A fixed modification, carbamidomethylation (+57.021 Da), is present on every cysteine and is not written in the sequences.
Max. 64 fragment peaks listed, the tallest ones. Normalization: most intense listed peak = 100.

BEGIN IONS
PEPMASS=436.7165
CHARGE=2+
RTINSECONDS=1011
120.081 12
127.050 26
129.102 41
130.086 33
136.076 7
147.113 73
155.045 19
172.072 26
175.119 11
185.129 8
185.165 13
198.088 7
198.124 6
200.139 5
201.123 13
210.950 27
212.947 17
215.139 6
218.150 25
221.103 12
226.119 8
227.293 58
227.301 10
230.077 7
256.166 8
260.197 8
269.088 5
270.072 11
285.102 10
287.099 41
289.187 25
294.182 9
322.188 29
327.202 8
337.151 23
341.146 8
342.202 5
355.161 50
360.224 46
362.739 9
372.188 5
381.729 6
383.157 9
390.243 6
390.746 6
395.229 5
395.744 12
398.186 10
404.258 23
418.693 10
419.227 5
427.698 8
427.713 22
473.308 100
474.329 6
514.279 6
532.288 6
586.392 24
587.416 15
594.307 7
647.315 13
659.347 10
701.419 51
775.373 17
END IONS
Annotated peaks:
y_1 +K	147.113
y_2 +F	294.182
y_3 +T	395.229
y_4 +H	532.288
y_5 +D	647.315
y_6 +Q	775.373
b_2 +PQ	226.119
b_3 +D	341.146
y_1-H2O	129.102
y_1-NH3	130.086
y_4-H2O	514.279
a_2	198.124
precursor-H2O++	427.713
Imm-F	120.081
Putative peptide: PQDHTFK (almost certain)
Molecular formula: C39H57N11O12 | Monoisotopic mass: 871.4188 Da | Error: -0.4 ppm | Matched intensity: 23% | Bonds covered: 6 of 6 | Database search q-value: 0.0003 | From protein: MAM domain-containing protein 2 (MAMDC2, Q7Z304) | Protein positions: 205-211 | Residues the ladder does not order: none

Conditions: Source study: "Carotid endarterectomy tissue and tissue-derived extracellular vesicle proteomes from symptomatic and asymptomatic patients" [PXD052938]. The sample was sourced from Homo sapiens. Digestion enzyme: trypsin. The fragmentation method was HCD, and the measurements were made on Orbitrap Exploris 480.